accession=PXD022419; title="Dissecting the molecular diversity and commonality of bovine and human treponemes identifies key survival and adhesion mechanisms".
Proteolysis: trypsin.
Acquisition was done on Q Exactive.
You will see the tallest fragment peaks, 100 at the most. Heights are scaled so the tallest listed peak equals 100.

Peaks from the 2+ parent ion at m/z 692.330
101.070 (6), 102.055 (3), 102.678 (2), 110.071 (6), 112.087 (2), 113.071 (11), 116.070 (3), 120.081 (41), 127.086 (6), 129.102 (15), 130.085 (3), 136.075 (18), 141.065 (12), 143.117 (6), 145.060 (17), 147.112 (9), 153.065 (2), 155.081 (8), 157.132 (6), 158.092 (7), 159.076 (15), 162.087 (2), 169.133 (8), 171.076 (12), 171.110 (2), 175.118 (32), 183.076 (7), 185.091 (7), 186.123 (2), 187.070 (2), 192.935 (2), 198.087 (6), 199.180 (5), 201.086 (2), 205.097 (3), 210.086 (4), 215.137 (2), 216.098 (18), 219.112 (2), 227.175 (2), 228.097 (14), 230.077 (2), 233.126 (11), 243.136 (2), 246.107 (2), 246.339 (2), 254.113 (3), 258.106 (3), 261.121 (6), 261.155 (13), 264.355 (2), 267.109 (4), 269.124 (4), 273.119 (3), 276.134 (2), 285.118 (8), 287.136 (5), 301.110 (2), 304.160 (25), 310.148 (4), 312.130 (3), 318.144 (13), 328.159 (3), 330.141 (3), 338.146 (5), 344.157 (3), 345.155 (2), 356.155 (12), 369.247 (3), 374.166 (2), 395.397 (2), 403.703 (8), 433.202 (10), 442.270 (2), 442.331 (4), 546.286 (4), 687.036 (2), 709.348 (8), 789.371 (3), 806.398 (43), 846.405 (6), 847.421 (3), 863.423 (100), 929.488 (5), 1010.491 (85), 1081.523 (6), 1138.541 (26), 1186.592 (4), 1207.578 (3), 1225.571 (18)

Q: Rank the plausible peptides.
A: GTSGAFGPYLEER, 0.99

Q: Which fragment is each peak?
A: 175.118: y1 +R, 304.160: y2 +E, 433.202: y3 +E, 546.286: y4 +L, 709.348: y5 +Y, 806.398: y6 +P, 403.703: y6^2, 863.423: y7 +G, 1010.491: y8 +F, 1081.523: y9 +A, 1138.541: y10 +G, 1225.571: y11 +S, 159.076: b2 +GT, 246.107: b3 +S, 374.166: b5 +GA, 158.092: y1-NH3, 287.136: y2-NH3, 789.371: y6-NH3, 846.405: y7-NH3, 1207.578: y11-H2O, 141.065: b2-H2O, 228.097: b3-H2O, 285.118: b4-H2O, 356.155: b5-H2O, 127.086: internal-GP-CO, 145.060: internal-SG, 155.081: internal-GP, 198.087: internal-SGA-H2O, 205.097: internal-FG, 216.098: internal-SGA, 219.112: internal-AF, 233.126: internal-PY-CO, 261.121: internal-PY, 276.134: internal-GAF, 318.144: internal-GPY, 102.055: immonium E, 112.087: immonium R-NH3, 120.081: immonium F, 136.075: immonium Y

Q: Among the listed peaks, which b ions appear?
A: b2, b3 and b5.